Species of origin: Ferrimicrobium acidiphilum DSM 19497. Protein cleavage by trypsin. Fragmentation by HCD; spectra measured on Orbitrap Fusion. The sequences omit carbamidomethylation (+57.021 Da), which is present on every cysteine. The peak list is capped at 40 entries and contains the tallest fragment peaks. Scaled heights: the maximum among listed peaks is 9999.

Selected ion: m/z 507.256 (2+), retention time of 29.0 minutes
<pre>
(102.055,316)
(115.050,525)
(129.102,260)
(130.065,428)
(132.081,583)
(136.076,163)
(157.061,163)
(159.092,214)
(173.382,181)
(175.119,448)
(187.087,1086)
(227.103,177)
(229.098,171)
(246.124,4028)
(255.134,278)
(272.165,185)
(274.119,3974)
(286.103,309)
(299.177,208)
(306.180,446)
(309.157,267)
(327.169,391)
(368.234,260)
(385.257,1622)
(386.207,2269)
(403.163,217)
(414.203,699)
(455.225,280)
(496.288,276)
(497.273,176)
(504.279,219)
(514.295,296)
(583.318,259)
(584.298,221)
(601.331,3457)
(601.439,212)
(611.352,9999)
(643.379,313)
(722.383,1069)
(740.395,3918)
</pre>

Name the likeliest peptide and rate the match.
1) SWEPEPLR | almost certain, 99%

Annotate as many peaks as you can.
102.06 -> immonium E; 159.09 -> immonium W; 175.12 -> y1; 227.10 -> int EP; 246.12 -> a2; 274.12 -> b2; 306.18 -> y5(2+); 368.23 -> y3-17; 385.26 -> y3; 403.16 -> b3; 455.23 -> y7-17(2+); 496.29 -> y4-18; 497.27 -> y4-17; 514.30 -> y4; 611.35 -> y5; 722.38 -> y6-18; 740.40 -> y6